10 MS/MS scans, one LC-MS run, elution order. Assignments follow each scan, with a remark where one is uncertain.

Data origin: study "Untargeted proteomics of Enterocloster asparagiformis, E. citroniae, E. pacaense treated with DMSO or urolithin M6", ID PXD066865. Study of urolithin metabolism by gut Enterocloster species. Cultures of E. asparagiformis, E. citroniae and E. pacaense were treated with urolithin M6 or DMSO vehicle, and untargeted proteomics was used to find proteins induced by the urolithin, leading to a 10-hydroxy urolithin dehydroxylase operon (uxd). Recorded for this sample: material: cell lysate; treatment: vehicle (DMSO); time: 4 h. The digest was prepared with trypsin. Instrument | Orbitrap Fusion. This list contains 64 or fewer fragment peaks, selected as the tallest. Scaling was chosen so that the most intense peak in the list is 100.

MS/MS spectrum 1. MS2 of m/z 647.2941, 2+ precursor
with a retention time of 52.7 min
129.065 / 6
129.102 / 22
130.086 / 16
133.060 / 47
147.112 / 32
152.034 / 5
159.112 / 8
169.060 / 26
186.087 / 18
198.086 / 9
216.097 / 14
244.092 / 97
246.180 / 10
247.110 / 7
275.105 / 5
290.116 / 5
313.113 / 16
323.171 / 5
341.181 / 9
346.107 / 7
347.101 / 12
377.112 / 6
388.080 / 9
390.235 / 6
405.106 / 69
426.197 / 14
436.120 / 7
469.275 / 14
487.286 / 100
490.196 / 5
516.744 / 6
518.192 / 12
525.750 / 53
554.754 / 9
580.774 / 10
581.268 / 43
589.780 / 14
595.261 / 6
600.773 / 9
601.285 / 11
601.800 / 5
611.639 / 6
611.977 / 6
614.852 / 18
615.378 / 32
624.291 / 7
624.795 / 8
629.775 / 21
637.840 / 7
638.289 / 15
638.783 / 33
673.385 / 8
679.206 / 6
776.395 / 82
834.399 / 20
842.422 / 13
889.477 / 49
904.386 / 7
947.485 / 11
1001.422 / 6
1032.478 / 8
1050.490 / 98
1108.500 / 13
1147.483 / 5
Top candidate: no confident match
Neutral mass: 1292.574 Da

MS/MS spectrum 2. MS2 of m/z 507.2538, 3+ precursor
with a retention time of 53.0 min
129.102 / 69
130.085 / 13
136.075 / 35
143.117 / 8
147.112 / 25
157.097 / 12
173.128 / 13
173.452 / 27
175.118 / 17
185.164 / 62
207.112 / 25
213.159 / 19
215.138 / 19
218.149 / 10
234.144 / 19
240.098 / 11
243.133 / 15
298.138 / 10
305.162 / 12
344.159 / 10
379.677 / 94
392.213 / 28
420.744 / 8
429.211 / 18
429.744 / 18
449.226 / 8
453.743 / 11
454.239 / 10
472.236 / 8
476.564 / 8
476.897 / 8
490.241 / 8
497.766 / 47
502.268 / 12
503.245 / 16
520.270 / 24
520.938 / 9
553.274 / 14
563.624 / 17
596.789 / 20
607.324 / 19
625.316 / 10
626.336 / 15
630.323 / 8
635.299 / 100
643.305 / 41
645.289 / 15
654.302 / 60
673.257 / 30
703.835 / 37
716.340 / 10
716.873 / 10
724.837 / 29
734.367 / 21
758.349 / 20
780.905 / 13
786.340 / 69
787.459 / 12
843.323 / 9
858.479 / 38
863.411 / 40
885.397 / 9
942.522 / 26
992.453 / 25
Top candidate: IVDSLEGDEK(cm)TGAK
P(correct): 70%
Neutral mass: 1518.740 Da
Fragment annotation:
y1-H2O	129.102
y1-NH3	130.085
y1	147.112
a2	185.164
b2	213.159
y2	218.149
y10++	553.274
y11++	596.789
y12-H2O++	645.289
y12++	654.302
y13++	703.835
y8	863.411
y9	992.453

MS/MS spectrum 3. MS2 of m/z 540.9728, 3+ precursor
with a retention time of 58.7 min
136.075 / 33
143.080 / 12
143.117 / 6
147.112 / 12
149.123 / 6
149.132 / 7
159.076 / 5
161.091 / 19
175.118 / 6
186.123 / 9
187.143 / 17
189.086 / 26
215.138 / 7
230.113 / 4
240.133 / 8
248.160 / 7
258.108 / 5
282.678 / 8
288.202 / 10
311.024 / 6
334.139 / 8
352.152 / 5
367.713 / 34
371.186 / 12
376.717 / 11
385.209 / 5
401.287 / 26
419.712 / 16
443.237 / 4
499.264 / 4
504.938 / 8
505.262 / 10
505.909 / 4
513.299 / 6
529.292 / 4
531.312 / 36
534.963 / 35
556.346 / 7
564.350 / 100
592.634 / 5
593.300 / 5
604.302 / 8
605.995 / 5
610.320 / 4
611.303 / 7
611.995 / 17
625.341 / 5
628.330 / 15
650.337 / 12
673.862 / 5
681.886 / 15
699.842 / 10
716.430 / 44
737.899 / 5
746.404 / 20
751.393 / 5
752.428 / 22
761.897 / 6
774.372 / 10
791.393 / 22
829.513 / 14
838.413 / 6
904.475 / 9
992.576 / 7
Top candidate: KELEQYIGKPSVTK with an M+1 precursor
P(correct): 99%
Calculated monoisotopic mass: 1618.8930 Da
Share of listed intensity explained: 38%
Bonds covered: 9 of 13
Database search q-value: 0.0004
Neutral mass: 1619.897 Da (M+1 peak)
Fragment annotation:
immonium Y	136.075
y1	147.112
b2-H2O	240.133
y2	248.160
int(PSVT)	385.209
y5-H2O	513.299
y5	531.312
p-NH3+++	534.963
b5-H2O	610.320
b5-NH3	611.303
y11++	625.341
b5	628.330
y12++	681.886
y7	716.430
y13-NH3++	737.899
y13++	746.404
b6-NH3	774.372
b6	791.393
y8	829.513
b7	904.475
y9	992.576

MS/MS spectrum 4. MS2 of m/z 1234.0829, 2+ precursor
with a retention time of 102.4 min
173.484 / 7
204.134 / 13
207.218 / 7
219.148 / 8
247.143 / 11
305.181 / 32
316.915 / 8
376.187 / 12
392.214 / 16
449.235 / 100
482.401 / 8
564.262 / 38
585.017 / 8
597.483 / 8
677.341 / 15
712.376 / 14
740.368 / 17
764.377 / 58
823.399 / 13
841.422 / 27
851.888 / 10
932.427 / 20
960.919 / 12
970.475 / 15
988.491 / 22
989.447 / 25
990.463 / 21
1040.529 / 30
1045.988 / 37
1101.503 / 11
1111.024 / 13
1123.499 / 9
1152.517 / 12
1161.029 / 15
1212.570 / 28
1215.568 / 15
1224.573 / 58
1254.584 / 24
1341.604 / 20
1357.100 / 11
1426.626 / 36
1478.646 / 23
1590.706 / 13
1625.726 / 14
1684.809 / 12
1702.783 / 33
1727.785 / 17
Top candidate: VFELGGHTFHEGDYISLDGSTGK with an M+1 precursor
P(correct): 99%
Calculated monoisotopic mass: 2465.1499 Da
Share of listed intensity explained: 78%
Bonds covered: 17 of 22
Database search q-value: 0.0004
Neutral mass: 2466.151 Da (M+1 peak)
Fragment annotation:
y2	204.134
a2	219.148
b2	247.143
y3	305.181
b3	376.187
y4	392.214
y5	449.235
y6	564.262
y7	677.341
a7	712.376
b7	740.368
y8	764.377
b8-H2O	823.399
b8	841.422
b15++	851.888
y17++	932.427
b9-H2O	970.475
b9	988.491
y19++	989.447
y10	1040.529
y20++	1045.988
y21-H2O++	1101.503
y12	1212.570
p-H2O++	1224.573
b11	1254.584
y13	1341.604
b13	1426.626
y15	1625.726
b15	1702.783

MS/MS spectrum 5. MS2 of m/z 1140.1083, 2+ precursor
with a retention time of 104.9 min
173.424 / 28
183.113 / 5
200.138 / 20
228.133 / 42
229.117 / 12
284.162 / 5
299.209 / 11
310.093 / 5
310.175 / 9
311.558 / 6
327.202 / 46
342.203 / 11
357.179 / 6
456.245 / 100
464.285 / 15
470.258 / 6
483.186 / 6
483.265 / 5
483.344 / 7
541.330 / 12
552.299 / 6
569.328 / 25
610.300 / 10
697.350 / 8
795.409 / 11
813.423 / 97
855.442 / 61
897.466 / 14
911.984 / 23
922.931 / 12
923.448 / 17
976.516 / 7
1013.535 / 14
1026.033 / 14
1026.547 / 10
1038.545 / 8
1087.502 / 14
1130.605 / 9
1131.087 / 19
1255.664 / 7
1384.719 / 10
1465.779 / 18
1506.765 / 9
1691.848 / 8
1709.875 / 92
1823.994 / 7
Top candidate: NLVEIPIDENKSIPHDFIGK with an M+1 precursor
P(correct): 90%
Calculated monoisotopic mass: 2277.2005 Da
Share of listed intensity explained: 81%
Bonds covered: 9 of 19
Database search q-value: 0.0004
Neutral mass: 2278.202 Da (M+1 peak)
Fragment annotation:
a2	200.138
b2	228.133
int(VE)	229.117
a3	299.209
b3-NH3	310.175
b3	327.202
int(LVE)	342.203
b4	456.245
y4	464.285
a5	541.330
b5-NH3	552.299
b5	569.328
int(PHDFI)	610.300
int(PIDENK)	697.350
y7-H2O	795.409
y7	813.423
y15++	855.442
y16++	911.984
y17++	976.516
y9	1013.535
y18++	1026.033
p-H2O++	1130.605
p-NH3++	1131.087
y11	1255.664
y12	1384.719
b13	1465.779
y15-H2O	1691.848
y15	1709.875

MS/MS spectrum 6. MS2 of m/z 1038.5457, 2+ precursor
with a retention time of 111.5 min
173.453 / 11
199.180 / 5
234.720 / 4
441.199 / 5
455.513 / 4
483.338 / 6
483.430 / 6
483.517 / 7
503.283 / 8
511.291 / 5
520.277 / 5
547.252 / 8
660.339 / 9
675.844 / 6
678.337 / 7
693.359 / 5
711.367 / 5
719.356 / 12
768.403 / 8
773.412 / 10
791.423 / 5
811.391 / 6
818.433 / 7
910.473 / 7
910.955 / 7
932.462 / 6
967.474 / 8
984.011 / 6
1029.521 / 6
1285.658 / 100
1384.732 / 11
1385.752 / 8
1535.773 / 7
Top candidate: IIGTGSYVPEQIVTN(deam)GDLAK
P(correct): 85%
Calculated monoisotopic mass: 2075.0787 Da
Share of listed intensity explained: 51%
Bonds covered: 5 of 19
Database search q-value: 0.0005
Neutral mass: 2075.077 Da
Fragment annotation:
a2	199.180
y5	503.283
b6-H2O	511.291
y7	719.356
b8-H2O	773.412
b8	791.423
y8	818.433
y12	1285.658
y13	1384.732

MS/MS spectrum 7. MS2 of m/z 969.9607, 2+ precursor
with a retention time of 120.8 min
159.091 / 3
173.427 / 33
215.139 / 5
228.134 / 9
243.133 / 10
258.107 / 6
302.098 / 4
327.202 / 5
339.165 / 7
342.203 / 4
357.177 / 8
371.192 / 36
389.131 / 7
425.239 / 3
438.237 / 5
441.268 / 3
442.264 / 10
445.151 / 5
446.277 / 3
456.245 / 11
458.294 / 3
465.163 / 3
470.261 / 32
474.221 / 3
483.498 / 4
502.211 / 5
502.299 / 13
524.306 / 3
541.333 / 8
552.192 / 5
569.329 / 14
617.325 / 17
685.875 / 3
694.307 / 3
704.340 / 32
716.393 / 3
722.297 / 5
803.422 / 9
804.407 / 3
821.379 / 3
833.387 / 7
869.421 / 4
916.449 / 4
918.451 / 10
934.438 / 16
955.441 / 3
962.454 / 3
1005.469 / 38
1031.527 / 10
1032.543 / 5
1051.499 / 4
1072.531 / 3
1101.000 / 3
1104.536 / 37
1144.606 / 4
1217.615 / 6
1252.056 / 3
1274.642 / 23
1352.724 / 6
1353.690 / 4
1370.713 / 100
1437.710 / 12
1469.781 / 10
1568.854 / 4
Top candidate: ISN[+0.9840]GEYGLVATEPC[+58.0055]WIK
P(correct): 85%
Neutral mass: 1937.907 Da
Fragment annotation:
immonium W	159.091
int(N[+0.9840]GE)	302.098
int(SN[+0.9840]GE)	389.131
int(PC[+58.0055]W)	445.151
y3	446.277
int(N[+0.9840]GEY)	465.163
a5	474.221
b5	502.211
a7	694.307
y5	704.340
b7	722.297
y6	833.387
b9-H2O	916.449
b9	934.438
b10	1005.469
y9	1104.536
y10	1217.615
y11	1274.642
y12	1437.710

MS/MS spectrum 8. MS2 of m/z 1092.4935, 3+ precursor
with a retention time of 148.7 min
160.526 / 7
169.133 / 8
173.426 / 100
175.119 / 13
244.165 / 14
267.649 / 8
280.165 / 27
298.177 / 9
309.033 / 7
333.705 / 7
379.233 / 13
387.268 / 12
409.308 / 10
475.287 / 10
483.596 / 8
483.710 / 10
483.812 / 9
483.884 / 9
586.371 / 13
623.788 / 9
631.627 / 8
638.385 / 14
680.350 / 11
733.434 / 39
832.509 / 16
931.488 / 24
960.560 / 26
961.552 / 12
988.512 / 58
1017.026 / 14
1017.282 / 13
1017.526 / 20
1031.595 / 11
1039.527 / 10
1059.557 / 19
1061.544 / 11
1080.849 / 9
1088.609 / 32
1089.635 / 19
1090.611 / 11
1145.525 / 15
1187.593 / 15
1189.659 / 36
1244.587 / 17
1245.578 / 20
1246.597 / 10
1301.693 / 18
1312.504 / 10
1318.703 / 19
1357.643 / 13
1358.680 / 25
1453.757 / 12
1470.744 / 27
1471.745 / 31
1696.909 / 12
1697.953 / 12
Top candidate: DM[+15.9949]PLHNSC[+58.0055]FDYNDDTLETGAQVFAQLVR with an M+2 precursor
P(correct): 85%
Neutral mass: 3274.459 Da (M+2 peak)
Fragment annotation:
y1	175.119
y3	387.268
y5	586.371
y6	733.434
y7	832.509
y8	960.560
y9	1031.595
y10	1088.609
y11	1189.659
y12-NH3	1301.693
y12	1318.703

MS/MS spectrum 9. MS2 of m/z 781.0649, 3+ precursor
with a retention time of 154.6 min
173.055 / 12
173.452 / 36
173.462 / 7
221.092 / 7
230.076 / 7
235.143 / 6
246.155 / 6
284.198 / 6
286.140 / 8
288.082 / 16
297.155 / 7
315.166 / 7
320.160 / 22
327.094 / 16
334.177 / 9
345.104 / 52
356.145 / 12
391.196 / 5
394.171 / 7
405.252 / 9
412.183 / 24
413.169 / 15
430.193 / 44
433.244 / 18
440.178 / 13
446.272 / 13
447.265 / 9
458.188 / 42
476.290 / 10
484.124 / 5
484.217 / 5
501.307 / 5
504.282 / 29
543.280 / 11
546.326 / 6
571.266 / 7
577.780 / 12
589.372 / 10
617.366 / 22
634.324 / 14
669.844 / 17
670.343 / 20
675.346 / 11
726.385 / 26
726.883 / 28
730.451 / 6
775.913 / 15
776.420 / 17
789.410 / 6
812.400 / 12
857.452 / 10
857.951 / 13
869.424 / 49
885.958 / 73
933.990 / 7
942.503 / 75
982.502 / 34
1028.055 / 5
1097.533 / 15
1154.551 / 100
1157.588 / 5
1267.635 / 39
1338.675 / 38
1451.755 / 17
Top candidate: N(deam)GDGIIGYVLAIGDIGHNDSIAR
P(correct): 98%
Calculated monoisotopic mass: 2340.1710 Da
Share of listed intensity explained: 79%
Bonds covered: 18 of 22
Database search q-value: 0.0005
Neutral mass: 2340.173 Da
Fragment annotation:
b2	173.055
int(GY)	221.092
int(ND)	230.076
y2	246.155
int(GII)	284.198
int(DGI)	286.140
b3	288.082
int(GYV)	320.160
b4-H2O	327.094
int(IGY)	334.177
b4	345.104
a5	430.193
int(IGYV)	433.244
b5-H2O	440.178
y4	446.272
b5	458.188
y5-H2O	543.280
b6	571.266
y11++	577.780
y12++	634.324
y13++	669.844
y13++ isotope	670.343
y6	675.346
y14++	726.385
y14++ isotope	726.883
y15++	775.913
y15++ isotope	776.420
y7	812.400
y16++	857.452
y16++ isotope	857.951
y8	869.424
y17++	885.958
y18-NH3++	933.990
y18++	942.503
y9	982.502
y10	1097.533
y11	1154.551
y12	1267.635
y13	1338.675
y14	1451.755

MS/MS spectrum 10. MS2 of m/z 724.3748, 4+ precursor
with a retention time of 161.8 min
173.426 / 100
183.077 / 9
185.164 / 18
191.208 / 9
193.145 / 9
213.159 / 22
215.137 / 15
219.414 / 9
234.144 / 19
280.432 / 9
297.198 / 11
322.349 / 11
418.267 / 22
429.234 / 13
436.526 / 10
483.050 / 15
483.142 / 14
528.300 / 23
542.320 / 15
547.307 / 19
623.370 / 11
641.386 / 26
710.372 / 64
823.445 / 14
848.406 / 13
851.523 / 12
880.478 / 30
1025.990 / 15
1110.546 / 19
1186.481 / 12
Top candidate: VLTDVLPILEAQEDFTNDGLYEAISK with an M+1 precursor
P(correct): 90%
Calculated monoisotopic mass: 2892.4644 Da
Share of listed intensity explained: 53%
Bonds covered: 11 of 25
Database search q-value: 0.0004
Neutral mass: 2893.470 Da (M+1 peak)
Fragment annotation:
a2	185.164
b2	213.159
int(LT)	215.137
y2	234.144
y4	418.267
b4	429.234
b5	528.300
y5	547.307
b6-H2O	623.370
b6	641.386
y6	710.372
y7	823.445
b8	851.523
y8	880.478